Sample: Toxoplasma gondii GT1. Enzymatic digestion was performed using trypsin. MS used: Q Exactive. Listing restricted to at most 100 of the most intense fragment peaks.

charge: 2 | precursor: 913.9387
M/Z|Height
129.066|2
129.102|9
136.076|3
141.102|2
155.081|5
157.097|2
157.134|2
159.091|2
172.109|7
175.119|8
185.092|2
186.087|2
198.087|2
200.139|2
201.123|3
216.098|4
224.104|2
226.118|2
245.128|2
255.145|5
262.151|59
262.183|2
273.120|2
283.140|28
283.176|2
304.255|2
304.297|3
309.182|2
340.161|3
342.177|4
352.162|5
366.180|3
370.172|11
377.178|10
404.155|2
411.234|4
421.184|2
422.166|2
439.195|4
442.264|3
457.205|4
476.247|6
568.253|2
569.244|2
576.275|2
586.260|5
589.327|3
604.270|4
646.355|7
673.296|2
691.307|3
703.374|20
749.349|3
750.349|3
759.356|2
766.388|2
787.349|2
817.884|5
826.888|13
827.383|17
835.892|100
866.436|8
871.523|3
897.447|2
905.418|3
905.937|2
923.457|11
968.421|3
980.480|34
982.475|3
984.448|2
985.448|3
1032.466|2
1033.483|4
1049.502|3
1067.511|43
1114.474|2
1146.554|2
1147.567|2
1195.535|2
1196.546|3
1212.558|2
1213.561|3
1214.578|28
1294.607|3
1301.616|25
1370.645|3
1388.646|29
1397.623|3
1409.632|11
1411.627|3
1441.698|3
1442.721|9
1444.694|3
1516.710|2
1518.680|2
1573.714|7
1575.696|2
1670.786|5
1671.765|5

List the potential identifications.
GVPGQSSFSGGYGGLVDSR, probability 0.99

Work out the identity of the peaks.
129.102 a2+
136.076 Y immonium
155.081 PG internal
157.097 b2+
175.119 y1+
186.087 GQ internal
198.087 QS-H2O internal
216.098 QS internal
245.128 y2-NH3+
262.151 y2+
273.120 GQS internal
283.140 PGQ internal
370.172 PGQS internal
377.178 y3+
457.205 PGQSS internal
476.247 y4+
589.327 y5+
604.270 PGQSSF internal
646.355 y6+
703.374 y7+
826.888 y17-H2O++
827.383 y17-NH3++
835.892 y17++
866.436 y8+
905.418 prec-NH3++
923.457 y9+
980.480 y10+
1049.502 y11-H2O+
1067.511 y11+
1214.578 y12+
1301.616 y13+
1370.645 y14-H2O+
1388.646 y14+
1516.710 y15+
1573.714 y16+
1670.786 y17+